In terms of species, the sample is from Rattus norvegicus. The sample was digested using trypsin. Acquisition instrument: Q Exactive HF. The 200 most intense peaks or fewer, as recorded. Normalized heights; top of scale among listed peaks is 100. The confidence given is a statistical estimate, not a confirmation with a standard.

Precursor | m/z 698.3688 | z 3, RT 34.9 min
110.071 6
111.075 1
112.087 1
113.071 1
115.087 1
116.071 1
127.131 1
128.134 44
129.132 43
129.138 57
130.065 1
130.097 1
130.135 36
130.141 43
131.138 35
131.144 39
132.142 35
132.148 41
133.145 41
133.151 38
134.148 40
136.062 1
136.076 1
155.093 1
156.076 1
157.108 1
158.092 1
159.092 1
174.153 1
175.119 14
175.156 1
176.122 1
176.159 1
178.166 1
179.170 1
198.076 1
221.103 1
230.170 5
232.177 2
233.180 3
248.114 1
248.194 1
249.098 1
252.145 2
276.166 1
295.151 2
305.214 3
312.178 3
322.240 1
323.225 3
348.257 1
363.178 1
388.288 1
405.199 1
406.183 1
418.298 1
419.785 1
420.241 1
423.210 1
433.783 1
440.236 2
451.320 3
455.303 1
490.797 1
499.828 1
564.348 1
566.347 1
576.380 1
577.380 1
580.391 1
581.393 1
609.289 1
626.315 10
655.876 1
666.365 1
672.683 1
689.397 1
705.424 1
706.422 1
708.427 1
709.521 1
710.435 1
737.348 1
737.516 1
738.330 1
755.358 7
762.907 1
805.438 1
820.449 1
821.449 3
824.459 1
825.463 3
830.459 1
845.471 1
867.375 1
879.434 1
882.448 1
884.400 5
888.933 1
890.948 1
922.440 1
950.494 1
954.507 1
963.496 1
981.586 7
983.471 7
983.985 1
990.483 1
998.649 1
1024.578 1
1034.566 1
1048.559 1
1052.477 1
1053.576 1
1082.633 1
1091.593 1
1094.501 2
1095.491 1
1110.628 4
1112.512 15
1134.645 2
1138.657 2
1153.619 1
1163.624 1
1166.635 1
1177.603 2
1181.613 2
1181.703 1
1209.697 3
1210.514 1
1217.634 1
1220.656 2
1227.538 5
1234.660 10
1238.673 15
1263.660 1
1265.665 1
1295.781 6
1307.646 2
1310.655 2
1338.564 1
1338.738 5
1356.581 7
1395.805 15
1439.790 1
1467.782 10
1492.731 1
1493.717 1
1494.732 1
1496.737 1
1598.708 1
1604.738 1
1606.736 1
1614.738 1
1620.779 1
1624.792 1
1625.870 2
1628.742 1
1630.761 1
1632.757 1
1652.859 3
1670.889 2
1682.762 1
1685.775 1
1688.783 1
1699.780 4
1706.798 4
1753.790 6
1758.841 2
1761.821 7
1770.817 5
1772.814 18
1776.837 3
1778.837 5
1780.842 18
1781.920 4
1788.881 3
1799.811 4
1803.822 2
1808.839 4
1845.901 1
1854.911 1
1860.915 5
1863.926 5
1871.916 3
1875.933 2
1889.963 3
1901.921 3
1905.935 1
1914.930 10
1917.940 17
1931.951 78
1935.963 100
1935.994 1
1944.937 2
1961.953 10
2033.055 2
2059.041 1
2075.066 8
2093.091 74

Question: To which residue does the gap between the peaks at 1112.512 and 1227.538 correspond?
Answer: The interval measures 115.026 and matches aspartate (D), residue mass 115.027.

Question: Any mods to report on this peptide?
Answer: The answer is yes: a TMTpro tag on the N-terminus and a TMTpro tag on K1.

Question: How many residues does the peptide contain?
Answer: 11 residues long.

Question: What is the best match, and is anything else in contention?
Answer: (tmtpro)-K(tmtpro)EDEVEEWQHR - confident, 99%

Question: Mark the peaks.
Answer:
mz,ion
110.071,imm H
111.075,imm H isotope
112.087,imm R-NH3
127.131,tag reporter
128.134,tag reporter
129.132,tag reporter
129.138,tag reporter
130.135,tag reporter
130.141,tag reporter
131.138,tag reporter
131.144,tag reporter
132.142,tag reporter
132.148,tag reporter
133.145,tag reporter
133.151,tag reporter
134.148,tag reporter
157.108,y1-H2O
158.092,y1-NH3
159.092,imm W
175.119,y1
176.122,y1 isotope
295.151,y2-NH3
305.214,tag ion
312.178,y2
423.210,y3-NH3
433.783,b2 2+
440.236,y3
609.289,y4-NH3
626.315,y4
709.521,a1
737.348,y5-H2O
737.516,b1
738.330,y5-NH3
755.358,y5
867.375,y6-NH3
884.400,y6
981.586,b3
983.471,y7
1082.633,a4
1094.501,y8-H2O
1095.491,y8-NH3
1110.628,b4
1112.512,y8
1181.703,a5
1209.697,b5
1210.514,y9-NH3
1227.538,y9
1338.564,y10-H2O
1338.738,b6
1356.581,y10
1439.790,a7
1467.782,b7
1781.920,b9
2093.091,prec

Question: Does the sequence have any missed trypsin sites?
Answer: 1: after K1.